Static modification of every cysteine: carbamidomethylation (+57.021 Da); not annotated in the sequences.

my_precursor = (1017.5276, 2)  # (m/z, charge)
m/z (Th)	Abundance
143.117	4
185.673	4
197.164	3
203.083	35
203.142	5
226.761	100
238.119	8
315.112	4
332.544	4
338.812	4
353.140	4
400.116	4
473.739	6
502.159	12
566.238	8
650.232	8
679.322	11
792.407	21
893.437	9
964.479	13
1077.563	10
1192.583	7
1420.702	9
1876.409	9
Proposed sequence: HDNAQLLTAIDLDGPTVGLA
How sure: high, 90%
Could also be: nothing close
Formula: C88H144N24O31 | Theoretical neutral mass: 2033.0429 Da | Share of listed intensity explained: 31% | Termini: one end was not made by the enzyme
What each peak is: y2 203.142 | b5 566.238 | b6 679.322 | b7 792.407 | b8 893.437 | b9 964.479 | b10 1077.563 | b11 1192.583 | b13 1420.702

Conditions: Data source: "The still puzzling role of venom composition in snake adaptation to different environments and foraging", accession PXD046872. Recorded for this sample: material: venom (pooled per species); extract: in-solution tryptic digest (FASP); setting: wild-caught, Amazon rainforest. Proteolysis: trypsin. The measurements were made on Orbitrap Exploris 480.